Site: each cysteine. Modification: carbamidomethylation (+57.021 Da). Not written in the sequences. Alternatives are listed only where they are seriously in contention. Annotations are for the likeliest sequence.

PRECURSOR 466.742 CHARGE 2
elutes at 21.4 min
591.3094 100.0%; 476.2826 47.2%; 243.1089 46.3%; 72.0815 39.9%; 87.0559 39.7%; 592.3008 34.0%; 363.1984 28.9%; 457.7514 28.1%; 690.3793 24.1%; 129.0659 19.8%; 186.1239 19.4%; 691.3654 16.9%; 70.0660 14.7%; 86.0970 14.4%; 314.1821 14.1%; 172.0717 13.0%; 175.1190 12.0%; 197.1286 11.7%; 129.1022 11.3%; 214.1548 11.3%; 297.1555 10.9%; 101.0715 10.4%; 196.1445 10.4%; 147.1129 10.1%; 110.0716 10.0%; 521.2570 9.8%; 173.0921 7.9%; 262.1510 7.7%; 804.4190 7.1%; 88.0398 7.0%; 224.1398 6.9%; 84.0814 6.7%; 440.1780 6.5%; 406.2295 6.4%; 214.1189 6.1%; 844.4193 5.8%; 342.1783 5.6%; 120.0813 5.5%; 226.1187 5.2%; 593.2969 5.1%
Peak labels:
imm V: 72.0815
imm L/I: 86.0970
imm N: 87.0559
imm D: 88.0398
a2: 101.0715
b2: 129.0659
internal GN: 172.0717
y1: 175.1190
internal NV-CO: 186.1239
internal NV: 214.1189
b3: 243.1089
y2: 262.1510
a4: 314.1821
b4: 342.1783
y3: 363.1984
b5-NH3: 440.1780
y4: 476.2826
y5: 591.3094
y6: 690.3793
y7: 804.4190
y8-NH3: 844.4193
Peptide call: AGNVDITSR, almost certain
Modified residues: none
Molecular formula: C37H65N13O15
Calculated mass: 931.4723 Da
Share of listed intensity explained: 68%
Backbone bonds with an ion: 7 of 8
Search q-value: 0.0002
Measured neutral mass: 931.469 Da

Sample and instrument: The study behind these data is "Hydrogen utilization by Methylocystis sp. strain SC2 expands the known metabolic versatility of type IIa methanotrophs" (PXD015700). The sample comes from Methylocystis hydrogenophila. Sample details: strain: SC2; material: cells. The protease here was trypsin. Measured on Q Exactive.